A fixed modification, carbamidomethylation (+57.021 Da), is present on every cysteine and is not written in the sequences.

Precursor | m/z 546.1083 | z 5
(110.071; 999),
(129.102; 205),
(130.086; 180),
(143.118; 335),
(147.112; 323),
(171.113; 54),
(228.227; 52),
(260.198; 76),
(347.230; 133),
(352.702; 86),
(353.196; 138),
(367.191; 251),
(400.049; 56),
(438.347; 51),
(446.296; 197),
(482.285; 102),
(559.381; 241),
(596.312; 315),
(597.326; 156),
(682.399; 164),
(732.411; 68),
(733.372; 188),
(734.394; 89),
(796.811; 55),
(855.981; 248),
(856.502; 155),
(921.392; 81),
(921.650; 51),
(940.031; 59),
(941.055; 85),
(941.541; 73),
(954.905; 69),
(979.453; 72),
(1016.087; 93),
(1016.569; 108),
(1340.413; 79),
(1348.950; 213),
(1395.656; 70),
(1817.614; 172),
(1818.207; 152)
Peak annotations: 110.071: imm(H) | 143.118: internal-IG-CO | 147.112: y1 | 596.312: b5 | 367.191: b6²⁺ | 855.981: y15²⁺ | 559.381: y5 | 129.102: y1-H2O | 446.296: y4 | 733.372: b6 | 130.086: y1-NH3 | 682.399: y12²⁺ | 347.230: y3 | 1016.569: b9 | 482.285: y9-H2O²⁺ | 260.198: y2 | 171.113: internal-IG
Proposed peptide: RLPNN[+0.9840]HIGISFIPREVGEHLVSIK
Confidence in the match: possible, 45%
Close rivals: RLPN[+0.9840]NHIGISFIPREVGEHLVSIK (possible, 45%)
Measured neutral mass: 2725.505 Da

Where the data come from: Origin (species): Homo sapiens. The protein sample was treated with trypsin for digestion. Method used for fragmentation: HCD.